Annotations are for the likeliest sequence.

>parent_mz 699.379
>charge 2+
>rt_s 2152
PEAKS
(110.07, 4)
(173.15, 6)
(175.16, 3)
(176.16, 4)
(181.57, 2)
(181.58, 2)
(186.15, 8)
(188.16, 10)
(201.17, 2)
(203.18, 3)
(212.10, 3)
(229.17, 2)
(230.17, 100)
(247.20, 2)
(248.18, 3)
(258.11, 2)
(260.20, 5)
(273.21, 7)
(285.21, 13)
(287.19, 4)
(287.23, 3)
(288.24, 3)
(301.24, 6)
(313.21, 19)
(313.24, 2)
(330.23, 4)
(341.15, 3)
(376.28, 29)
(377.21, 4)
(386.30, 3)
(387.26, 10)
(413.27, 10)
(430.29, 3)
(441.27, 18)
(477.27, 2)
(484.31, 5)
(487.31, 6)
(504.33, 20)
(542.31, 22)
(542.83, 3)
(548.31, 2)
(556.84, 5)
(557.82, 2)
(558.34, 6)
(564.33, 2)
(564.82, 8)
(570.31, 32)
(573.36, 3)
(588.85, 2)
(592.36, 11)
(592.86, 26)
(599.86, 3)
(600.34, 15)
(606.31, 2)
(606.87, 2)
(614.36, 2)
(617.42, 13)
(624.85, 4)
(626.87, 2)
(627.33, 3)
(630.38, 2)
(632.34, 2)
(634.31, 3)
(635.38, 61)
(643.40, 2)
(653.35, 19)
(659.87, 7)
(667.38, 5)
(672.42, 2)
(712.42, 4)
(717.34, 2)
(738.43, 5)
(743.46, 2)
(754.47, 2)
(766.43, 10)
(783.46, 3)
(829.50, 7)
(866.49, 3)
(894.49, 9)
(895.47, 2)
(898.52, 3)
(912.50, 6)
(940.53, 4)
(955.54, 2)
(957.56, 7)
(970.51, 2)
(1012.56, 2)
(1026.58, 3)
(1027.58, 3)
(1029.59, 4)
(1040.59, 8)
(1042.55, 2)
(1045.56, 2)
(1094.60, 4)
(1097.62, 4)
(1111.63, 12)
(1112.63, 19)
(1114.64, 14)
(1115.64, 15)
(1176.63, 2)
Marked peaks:
y1 376.28
y2 504.33
y3 617.42
b1 377.21
b3 634.31
y2-17 487.31
y5-64 829.50
y6-64 957.56
b2-64 441.27
b3-64 570.31
b4-64 717.34
a2 477.27
a3 606.31
prec-64(2+) 667.38
tag ion 230.17
Assignment: (+229.16)-M(+15.99)QEM(+15.99)LQK(+229.16), high, 90%
Bonds covered: 5 of 6; Species: Mus musculus; Order not fixed by the main ion series: Q2-E3

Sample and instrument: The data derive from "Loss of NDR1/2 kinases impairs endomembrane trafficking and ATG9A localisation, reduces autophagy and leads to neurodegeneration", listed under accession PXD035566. Species: Mus musculus. The sample: strain: C57BL/6J background; material: hippocampus; time: postnatal day 20; extract: total proteome (phospho-enrichment flow-through), high-pH reversed-phase fraction; tmt mix: 5 control and 5 Ndr1/2 double knockout hippocampi; fraction: high-pH fraction 4. The enzyme used for digestion was trypsin. For these measurements the instrument was Orbitrap Eclipse and fragmentation was done by HCD.